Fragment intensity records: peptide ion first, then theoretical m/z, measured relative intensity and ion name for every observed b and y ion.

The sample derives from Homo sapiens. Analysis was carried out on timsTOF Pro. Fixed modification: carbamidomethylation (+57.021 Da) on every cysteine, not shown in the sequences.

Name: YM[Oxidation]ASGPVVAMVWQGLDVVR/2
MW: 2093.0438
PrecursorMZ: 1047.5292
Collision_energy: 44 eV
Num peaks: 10
488.283 884 y4
526.197 903 b5
623.249 269 b6
658.388 999 y6
722.318 192 b7
786.447 730 y7
821.386 423 b8
892.423 768 b9
1122.532 211 b11
1273.672 788 y11

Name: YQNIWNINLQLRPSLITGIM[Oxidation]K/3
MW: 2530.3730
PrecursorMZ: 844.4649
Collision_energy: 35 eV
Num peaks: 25
292.129 520 b2
294.148 255 y2
406.172 523 b3
407.232 131 y3
464.254 179 y4
488.281 231 y9^2
519.256 372 b4
565.301 158 y5
566.331 214 y10^2
622.873 134 y11^2
678.385 251 y6
686.903 424 y12^2
705.336 248 b5
743.445 227 y13^2
778.920 155 b12^2
800.466 538 y14^2
819.378 186 b6
857.008 289 y15^2
914.030 300 y16^2
932.462 86 b7
975.554 276 y9
1007.069 999 y17^2
1046.505 148 b8
1063.611 344 y18^2
1120.633 331 y19^2

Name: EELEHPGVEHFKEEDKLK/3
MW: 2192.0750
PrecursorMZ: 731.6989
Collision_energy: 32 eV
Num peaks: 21
259.092 596 b2
260.197 596 y2
388.292 683 y3
445.253 500 y7^2
501.219 850 b4
518.787 683 y8^2
579.265 999 b10^2
587.317 482 y9^2
632.361 386 y5
638.278 491 b5
651.838 359 y10^2
716.846 719 b12^2
729.883 526 y12^2
761.404 526 y6
778.409 675 y13^2
846.939 210 y14^2
889.499 447 y7
891.421 386 b8
968.002 587 y16^2
1023.992 307 b17^2
1032.523 377 y17^2

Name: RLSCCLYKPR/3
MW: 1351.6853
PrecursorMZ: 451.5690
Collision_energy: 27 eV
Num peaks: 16
270.192 176 b2
272.172 156 y2
282.169 87 y4^2
357.224 114 b3
400.267 350 y3
418.726 96 y6^2
517.255 433 b4
542.257 70 y8^2
563.330 999 y4
676.414 279 y5
677.286 348 b5
790.370 68 b6
836.445 63 y6
953.433 26 b7
996.475 38 y7
1083.507 12 y8

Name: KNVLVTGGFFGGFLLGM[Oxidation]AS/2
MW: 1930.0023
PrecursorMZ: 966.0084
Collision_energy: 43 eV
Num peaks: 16
324.122 448 y3
342.214 495 b3
381.144 635 y4
455.298 486 b4
494.228 738 y5
554.366 999 b5
607.312 233 y6
655.414 784 b6
712.435 93 b7
754.380 224 y7
769.457 290 b8
811.402 355 y8
868.423 233 y9
1063.594 271 b10
1162.560 224 y11
1437.789 103 b14

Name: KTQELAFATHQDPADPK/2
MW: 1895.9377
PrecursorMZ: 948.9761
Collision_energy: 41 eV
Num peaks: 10
244.166 352 y2
430.230 169 y4
527.282 999 y5
642.309 253 y6
671.372 310 b6
818.441 331 b7
889.478 77 b8
907.427 542 y8
1008.474 310 y9
1653.787 77 b15

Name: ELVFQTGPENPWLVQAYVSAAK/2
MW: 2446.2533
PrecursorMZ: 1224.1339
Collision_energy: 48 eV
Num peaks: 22
218.150 136 y2
243.134 558 b2
289.187 370 y3
342.202 415 b3
376.219 739 y4
475.287 908 y5
489.271 500 b4
617.329 525 b5
638.351 460 y6
709.388 539 y7
718.377 999 b6
775.398 460 b7
837.446 435 y8
936.515 357 y9
1001.494 149 b9
1049.599 208 y10
1115.537 221 b10
1212.589 227 b11
1332.731 169 y12
1398.669 396 b12
1446.774 370 y13
1610.821 246 b14

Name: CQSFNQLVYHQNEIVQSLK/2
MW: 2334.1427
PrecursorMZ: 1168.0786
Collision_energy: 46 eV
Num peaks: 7
376.129 999 b3
475.287 722 y4
574.356 307 y5
637.240 215 b5
687.440 707 y6
878.383 599 b7
977.451 630 b8

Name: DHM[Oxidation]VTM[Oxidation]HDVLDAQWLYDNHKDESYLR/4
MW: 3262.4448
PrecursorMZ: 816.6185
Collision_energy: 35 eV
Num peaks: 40
253.093 542 b2
374.144 377 b6^2
400.129 430 b3
442.673 377 b7^2
451.266 139 y3
499.197 377 b4
500.187 893 b8^2
524.265 602 y8^2
538.298 139 y4
549.721 457 b9^2
581.286 814 y9^2
600.245 139 b5
606.263 470 b10^2
638.799 648 y10^2
663.776 999 b11^2
667.341 754 y5
699.295 404 b12^2
720.331 410 y11^2
747.280 232 b6
763.324 576 b13^2
776.873 787 y12^2
782.368 635 y6
856.364 218 b14^2
869.913 291 y13^2
910.463 165 y7
912.906 291 b15^2
933.942 529 y14^2
969.461 331 y15^2
999.366 318 b8
1026.974 298 y16^2
1047.522 66 y8
1083.516 232 y17^2
1098.434 318 b9
1133.050 404 y18^2
1161.565 66 y9
1177.502 364 b19^2
1190.564 476 y19^2
1259.093 152 y20^2
1332.611 569 y21^2
1439.655 311 y11

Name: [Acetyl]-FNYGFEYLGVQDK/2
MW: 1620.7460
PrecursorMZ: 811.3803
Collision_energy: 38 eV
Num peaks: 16
262.140 375 y2
304.129 565 b2
390.198 328 y3
467.193 375 b3
489.267 518 y4
524.214 333 b4
546.288 999 y5
659.372 433 y6
671.282 291 b5
800.325 238 b6
822.436 460 y7
951.478 148 y8
963.388 196 b7
1098.547 259 y9
1155.568 766 y10
1318.631 238 y11

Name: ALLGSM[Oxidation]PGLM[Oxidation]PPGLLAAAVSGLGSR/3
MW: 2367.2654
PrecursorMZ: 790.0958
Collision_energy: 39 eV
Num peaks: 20
319.172 285 y3
355.234 240 b4
432.257 272 y4
442.266 415 b5
489.278 201 y5
576.310 298 y6
589.301 298 b6
675.378 999 y7
683.396 902 y15^2
743.376 441 b8
746.416 435 y8
817.453 337 y9
856.460 246 b9
888.490 188 y10
890.493 298 y19^2
1001.574 214 y11
1003.495 344 b10
1114.658 363 y12
1171.679 253 y13
1365.785 311 y15

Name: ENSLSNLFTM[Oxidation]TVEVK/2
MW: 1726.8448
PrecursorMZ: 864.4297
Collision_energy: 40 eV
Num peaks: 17
331.125 679 b3
375.224 410 y3
444.209 440 b4
474.292 410 y4
575.340 240 y5
645.284 250 b6
722.375 280 y6
758.368 529 b7
823.423 639 y7
905.436 350 b8
970.491 999 y8
1006.484 400 b9
1083.575 120 y9
1153.519 110 b10
1197.618 470 y10
1284.650 759 y11
1397.734 100 y12